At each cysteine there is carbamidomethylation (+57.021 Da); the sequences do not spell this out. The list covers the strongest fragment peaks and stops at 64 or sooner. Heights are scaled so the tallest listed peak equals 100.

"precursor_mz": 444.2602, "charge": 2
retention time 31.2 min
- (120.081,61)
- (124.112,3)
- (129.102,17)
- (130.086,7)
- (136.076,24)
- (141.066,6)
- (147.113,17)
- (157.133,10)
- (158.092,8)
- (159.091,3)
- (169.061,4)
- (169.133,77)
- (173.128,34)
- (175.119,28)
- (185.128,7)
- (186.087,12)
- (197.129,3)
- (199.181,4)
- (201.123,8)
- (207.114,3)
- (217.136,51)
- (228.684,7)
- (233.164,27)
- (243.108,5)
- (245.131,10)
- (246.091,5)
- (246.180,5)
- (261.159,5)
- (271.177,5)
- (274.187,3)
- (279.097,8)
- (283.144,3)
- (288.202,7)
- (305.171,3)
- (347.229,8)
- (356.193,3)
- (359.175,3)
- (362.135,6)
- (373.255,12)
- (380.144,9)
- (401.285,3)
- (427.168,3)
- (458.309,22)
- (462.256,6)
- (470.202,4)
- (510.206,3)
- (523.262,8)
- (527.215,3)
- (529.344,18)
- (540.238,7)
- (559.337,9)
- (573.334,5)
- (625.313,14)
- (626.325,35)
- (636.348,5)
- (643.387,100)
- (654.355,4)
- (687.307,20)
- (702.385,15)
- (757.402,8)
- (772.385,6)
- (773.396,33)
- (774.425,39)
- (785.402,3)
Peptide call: LMNAGLIR
Assignment confidence: 98%
Runners-up: -
Calculated mass: 886.5059 Da
Error: -0.0 ppm
Matched intensity: 35%
Bonds covered: 7 of 7
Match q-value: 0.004
Precursor neutral mass: 886.506 Da
Stretches of unproven order: none
Peak labels:
  158.09 y1-NH3
  175.12 y1
  217.14 a2
  243.11 int NAG
  245.13 b2
  271.18 y2-NH3
  288.20 y2
  356.19 int NAGL
  359.18 b3
  401.29 y3
  458.31 y4
  470.20 b5-NH3
  529.34 y5
  643.39 y6
  757.40 y7-NH3
  774.43 y7

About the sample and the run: Enzyme: trypsin. These are HCD spectra acquired on Q Exactive HF.